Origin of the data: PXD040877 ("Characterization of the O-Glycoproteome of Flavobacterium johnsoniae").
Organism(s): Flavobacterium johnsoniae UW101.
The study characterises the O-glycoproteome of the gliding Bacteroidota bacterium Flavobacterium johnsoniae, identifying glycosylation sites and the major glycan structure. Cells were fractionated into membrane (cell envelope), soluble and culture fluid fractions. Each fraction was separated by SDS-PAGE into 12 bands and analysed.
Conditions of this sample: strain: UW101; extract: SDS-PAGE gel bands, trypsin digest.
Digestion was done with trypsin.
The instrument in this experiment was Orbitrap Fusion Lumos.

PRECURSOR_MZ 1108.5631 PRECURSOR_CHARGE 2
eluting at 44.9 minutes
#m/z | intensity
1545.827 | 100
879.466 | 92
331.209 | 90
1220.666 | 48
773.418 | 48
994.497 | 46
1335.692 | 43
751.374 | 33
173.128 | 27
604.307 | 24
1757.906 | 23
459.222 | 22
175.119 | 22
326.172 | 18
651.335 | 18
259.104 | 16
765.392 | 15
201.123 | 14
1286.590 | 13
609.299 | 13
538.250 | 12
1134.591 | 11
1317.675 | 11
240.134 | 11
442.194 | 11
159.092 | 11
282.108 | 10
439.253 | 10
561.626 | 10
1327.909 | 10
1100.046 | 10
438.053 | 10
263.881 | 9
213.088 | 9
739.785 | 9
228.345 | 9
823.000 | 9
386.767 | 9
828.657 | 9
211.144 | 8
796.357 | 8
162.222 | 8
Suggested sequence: SLGNSPDPLDLIDKFSADGVR
Estimated confidence: 0.99
PTMs: none | Formula: C96H154N26O34 | Calculated mass: 2215.1121 Da | Cleavages seen: 11 of 20 | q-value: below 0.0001 | Protein: Valine--tRNA ligase (valS, A5FHM0) | Protein positions: 539-559 | Species: Flavobacterium johnsoniae | Residues the ladder does not order: S1-L2, G3-S5, P6-D7, P8-L9, S16-D18, G19-V20
Fragment matches: 173.128 [a2], 175.119 [y1], 201.123 [b2], 211.144 [int(PL)], 213.088 [int(PD)], 240.134 [b3-H2O], 259.104 [int(GNS)], 326.172 [int(DPL)], 331.209 [y3], 439.253 [int(PLDL)], 442.194 [b5-NH3], 459.222 [b5], 538.250 [int(PDPLD)], 604.307 [y6], 651.335 [int(PDPLDL)], 751.374 [y7], 773.418 [y14(2+)], 879.466 [y8], 994.497 [y9], 1100.046 [parent-NH3(2+)], 1220.666 [y11], 1317.675 [y12-H2O], 1335.692 [y12], 1545.827 [y14], 1757.906 [y16]